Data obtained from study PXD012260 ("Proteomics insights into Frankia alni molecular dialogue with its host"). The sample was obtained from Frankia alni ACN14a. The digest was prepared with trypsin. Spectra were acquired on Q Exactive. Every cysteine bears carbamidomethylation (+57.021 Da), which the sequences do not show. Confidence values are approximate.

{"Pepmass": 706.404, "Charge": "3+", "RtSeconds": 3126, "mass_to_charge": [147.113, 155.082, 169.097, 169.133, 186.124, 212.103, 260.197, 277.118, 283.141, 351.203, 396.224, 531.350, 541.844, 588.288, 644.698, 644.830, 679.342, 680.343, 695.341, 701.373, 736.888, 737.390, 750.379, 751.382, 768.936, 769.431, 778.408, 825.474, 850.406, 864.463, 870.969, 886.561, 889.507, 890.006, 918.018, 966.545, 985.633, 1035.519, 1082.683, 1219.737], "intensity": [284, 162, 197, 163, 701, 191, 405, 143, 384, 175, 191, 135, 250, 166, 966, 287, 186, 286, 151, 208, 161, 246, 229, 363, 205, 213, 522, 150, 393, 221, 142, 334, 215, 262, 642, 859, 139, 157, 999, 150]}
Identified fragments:
ion	m/z
y1 +K	147.113
y2 +L	260.197
y5 +ATV	531.350
y8 +ELL	886.561
y9 +V	985.633
y10 +P	1082.683
y10++	541.844
y11 +H	1219.737
y14++ +SET	768.936
y15++ +L	825.474
y17++ +GA	889.507
y18++ +G	918.018
y19++ +P	966.545
y19+++	644.698
b2 +GK	186.124
b11	1035.519
b15++	737.390
b2-NH3	169.097
b18-H2O++	870.969
internal-PG	155.082
internal-PGG	212.103
internal-PGGA	283.141
internal-PGGAL	396.224
y14++ M+1	769.431
y17++ M+1	890.006
Match: GKPGGALSETHPVELLATVLK, secure, 99%
PTMs: none
Formula: C95H161N25O29
Monoisotopic mass: 2116.1892 Da
Cleavages seen: 13 of 20
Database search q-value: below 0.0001
From protein: 3-ketoacyl-CoA thiolase (Thiolase I, acetyl-CoA transferase) (fadA, Q0RG14)
Location: 17-37
Protein's organism: Frankia alni
Observed mass: 2116.190 Da
Residues the ladder does not order: G1-K2, G5-A6, S8-T10, E14-L15, A17-V19